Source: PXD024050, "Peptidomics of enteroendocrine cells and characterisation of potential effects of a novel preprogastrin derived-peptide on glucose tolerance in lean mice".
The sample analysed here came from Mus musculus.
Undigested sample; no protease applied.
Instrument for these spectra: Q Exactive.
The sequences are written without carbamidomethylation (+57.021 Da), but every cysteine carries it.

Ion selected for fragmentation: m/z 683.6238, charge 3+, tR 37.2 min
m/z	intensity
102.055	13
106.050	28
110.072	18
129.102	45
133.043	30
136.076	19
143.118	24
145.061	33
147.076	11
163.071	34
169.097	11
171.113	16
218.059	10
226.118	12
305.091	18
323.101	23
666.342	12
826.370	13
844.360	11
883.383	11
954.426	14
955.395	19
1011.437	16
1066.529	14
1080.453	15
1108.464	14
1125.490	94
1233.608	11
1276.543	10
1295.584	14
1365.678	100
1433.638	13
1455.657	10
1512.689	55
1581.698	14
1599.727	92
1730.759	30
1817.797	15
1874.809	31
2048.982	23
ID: AVINHMCGAGNPAGTSSTCGS - 0.99
Modified residues: only the fixed ones | Calculated monoisotopic mass: 2047.8510 Da | Precursor error: -0.7 ppm | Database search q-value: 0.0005 | Precursor neutral mass: 2047.850 Da
Peak annotations: 1125.490 = b11, 163.071 = y2, 145.061 = y2-H2O, 133.043 = imm C(cam), 106.050 = y1, 143.118 = a2, 323.101 = y3, 305.091 = y3-H2O, 110.072 = imm H, 171.113 = b2, 1011.437 = b10, 1108.464 = b11-NH3, 954.426 = b9, 826.370 = b7, 1433.638 = b15-H2O, 666.342 = b6, 226.118 = internal PAG, 883.383 = b8, 1276.543 = b13-NH3